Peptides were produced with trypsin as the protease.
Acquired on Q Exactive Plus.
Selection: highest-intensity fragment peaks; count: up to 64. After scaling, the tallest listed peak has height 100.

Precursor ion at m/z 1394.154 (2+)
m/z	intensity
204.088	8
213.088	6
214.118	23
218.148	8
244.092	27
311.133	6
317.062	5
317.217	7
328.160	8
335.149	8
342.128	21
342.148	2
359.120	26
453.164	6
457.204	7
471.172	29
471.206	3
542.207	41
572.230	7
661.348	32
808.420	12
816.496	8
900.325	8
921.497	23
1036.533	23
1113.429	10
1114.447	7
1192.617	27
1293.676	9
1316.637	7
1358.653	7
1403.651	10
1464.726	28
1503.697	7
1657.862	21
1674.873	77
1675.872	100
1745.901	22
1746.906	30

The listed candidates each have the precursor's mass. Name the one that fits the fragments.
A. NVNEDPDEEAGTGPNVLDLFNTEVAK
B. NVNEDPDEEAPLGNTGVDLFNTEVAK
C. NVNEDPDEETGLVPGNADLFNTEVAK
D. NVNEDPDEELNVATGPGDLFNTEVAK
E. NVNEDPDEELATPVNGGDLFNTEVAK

B
Matches among the b and y ions: 13 for A, 16 for B, 11 for C, 11 for D and 11 for E.

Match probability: 99%
Matched peaks: 213.088 [int. DP]; 214.118 [b2]; 218.148 [y2]; 244.092 [int. NE]; 311.133 [b3-NH3]; 317.217 [y3]; 328.160 [b3]; 342.128 [int. EDP]; 359.120 [int. NED]; 457.204 [b4]; 471.172 [int. PDEE]; 542.207 [int. PDEEA]; 572.230 [b5]; 661.348 [y6]; 808.420 [y7]; 921.497 [y8]; 1036.533 [y9]; 1113.429 [b10]; 1192.617 [y11]; 1293.676 [y12]; 1464.726 [y14]; 1674.873 [y16]; 1675.872 [y16 13C]; 1745.901 [y17]; 1746.906 [y17 13C]